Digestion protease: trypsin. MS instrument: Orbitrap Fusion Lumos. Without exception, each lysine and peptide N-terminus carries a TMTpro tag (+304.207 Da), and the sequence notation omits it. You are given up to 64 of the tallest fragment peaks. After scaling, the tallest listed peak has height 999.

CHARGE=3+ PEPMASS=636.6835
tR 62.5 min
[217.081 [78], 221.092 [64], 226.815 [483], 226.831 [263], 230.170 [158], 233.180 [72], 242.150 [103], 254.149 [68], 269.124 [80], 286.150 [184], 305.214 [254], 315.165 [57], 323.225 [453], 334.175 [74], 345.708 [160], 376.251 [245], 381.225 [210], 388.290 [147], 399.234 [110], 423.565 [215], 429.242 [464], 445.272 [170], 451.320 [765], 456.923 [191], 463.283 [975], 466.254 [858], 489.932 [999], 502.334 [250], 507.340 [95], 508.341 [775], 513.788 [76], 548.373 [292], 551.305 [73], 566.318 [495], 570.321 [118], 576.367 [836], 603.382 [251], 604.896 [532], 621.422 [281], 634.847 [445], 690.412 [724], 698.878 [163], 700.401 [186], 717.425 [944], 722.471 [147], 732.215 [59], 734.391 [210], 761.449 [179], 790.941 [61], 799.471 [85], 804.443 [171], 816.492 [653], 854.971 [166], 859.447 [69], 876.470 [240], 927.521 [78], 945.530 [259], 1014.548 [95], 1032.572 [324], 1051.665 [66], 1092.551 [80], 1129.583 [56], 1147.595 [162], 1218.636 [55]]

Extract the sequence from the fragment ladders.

With a charge of 3+, the precursor at m/z 636.6835 amounts to 1907.029 Da as a neutral molecule.

From the C-terminus, the y series, with water plus one proton (19.018) as its origin:
y? 502.334: +483.316 = an unassigned stretch
y? 603.382: +101.048 = T
y? 717.425: +114.043 = N
y? 816.492: +99.067 = V
y? 945.530: +129.038 = E
y? 1032.572: +87.042 = S
y? 1147.595: +115.023 = D
y? 1218.636: +71.041 = A
Gap between the last y ion and the whole peptide (MH+): 689.40 = an unassigned stretch

Starting from a proton (1.007), the b series reads from the N-terminus:
b1 376.251: +375.244 = A with the terminal +304.21
b2 463.283: +87.032 = S
b3 576.367: +113.084 = L/I
b4 690.412: +114.045 = N
b5 761.449: +71.037 = A
b6 876.470: +115.021 = D
b8 1092.551: +216.081 = a gap (could be C + L/I, or D + T, or E + S, in either order)

So far the sequence reads ASLNADSEVNT<gap 483.316>, with masses in place of the unread parts. I and L are not distinguished.

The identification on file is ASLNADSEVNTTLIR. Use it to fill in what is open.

- TLIR: calculated 483.317, observed 483.316
Total: 1907.028 Da calculated, 1907.029 Da from the precursor.

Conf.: 99%
Peaks accounted for: 217.081 is int. SE, 305.214 is whole tag, 315.165 is int. SLN, 376.251 is b1, 445.272 is b2-H2O, 463.283 is b2, 502.334 is y4, 548.373 is a3, 576.367 is b3, 603.382 is y5, 690.412 is b4, 700.401 is y6-NH3, 717.425 is y6, 761.449 is b5, 799.471 is y7-NH3, 816.492 is y7, 859.447 is b6-NH3, 876.470 is b6, 927.521 is y8-H2O, 945.530 is y8, 1014.548 is y9-H2O, 1032.572 is y9, 1092.551 is b8, 1129.583 is y10-H2O, 1147.595 is y10, 1218.636 is y11